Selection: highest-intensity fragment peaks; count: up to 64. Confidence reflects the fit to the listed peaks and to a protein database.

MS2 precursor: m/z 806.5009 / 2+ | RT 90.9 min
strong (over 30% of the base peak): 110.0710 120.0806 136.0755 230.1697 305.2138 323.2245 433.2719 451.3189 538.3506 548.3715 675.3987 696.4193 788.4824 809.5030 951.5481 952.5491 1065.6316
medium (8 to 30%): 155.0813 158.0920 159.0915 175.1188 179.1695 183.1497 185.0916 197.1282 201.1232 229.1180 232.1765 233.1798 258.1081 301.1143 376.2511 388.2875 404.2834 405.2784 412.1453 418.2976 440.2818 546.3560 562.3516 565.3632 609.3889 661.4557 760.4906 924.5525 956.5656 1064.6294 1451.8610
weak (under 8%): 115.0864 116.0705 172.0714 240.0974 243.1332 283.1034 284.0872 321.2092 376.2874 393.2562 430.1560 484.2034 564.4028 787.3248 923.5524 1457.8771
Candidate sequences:
1. [TMTpro]-QLELYLPK[TMTpro] (confidence 0.99)
Modifications: a TMTpro tag on the N-terminus and a TMTpro tag on K8
Mass error: -1.3 ppm
Explained intensity: 37%
Source protein: Plasma serine protease inhibitor (SERPINA5, P05154)
Residues: 298-305
Precursor neutral mass: 1610.987 Da
Residues whose order the peaks leave open: none
Labelled peaks: 548.3715 = y(2) | 451.3189 = y(1) | 305.2138 = tag ion | 433.2719 = b(1) | 675.3987 = b(3) | 788.4824 = b(4) | 951.5481 = b(5) | 136.0755 = Y immonium | 1064.6294 = b(6) | 661.4557 = y(3) | 405.2784 = a(1) | 546.3560 = b(2) | 760.4906 = a(4) | 923.5524 = a(5)

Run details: This sample is of Homo sapiens origin. Peptides were produced with trypsin as the protease. Mass spectrometer Orbitrap Exploris 480, fragmentation HCD.